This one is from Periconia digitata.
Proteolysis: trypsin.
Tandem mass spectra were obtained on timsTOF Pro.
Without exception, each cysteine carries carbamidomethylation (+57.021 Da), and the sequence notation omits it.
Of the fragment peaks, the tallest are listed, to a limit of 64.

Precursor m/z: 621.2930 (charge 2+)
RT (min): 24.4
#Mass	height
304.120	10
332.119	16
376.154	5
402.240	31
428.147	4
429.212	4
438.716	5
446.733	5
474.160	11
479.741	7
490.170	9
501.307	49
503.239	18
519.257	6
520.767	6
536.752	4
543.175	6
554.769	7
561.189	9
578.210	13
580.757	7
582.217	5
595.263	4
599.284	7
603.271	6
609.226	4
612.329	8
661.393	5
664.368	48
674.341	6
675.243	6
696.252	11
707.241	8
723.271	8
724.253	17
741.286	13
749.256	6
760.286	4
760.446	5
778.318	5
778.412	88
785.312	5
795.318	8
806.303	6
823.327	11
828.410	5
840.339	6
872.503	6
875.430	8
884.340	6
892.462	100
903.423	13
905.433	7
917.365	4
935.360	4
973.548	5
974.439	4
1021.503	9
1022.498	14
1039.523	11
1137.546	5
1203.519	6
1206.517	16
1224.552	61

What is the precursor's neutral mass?
Using (m/z − 1.00728) × 2, the mass is 1240.571 Da.

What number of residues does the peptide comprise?
10 amino acid residues.

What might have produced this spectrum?
DSFNNYVQVR (99%)

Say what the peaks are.
332.119 [b(3)-18] | 376.154 [int FNN] | 402.240 [y(3)] | 446.733 [y(7)^2] | 501.307 [y(4)] | 554.769 [y(9)-18^2] | 561.189 [b(5)-17] | 578.210 [b(5)] | 664.368 [y(5)] | 723.271 [b(6)-18] | 724.253 [b(6)-17] | 741.286 [b(6)] | 778.412 [y(6)] | 823.327 [b(7)-17] | 840.339 [b(7)] | 875.430 [y(7)-17] | 892.462 [y(7)] | 1022.498 [y(8)-17] | 1039.523 [y(8)]

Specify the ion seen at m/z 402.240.
The peak at m/z 402.240 is assigned to y(3), which represents the last 3 residues (QVR), charge 1+.

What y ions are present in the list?
y3, y4, y5, y6, y7 and y8.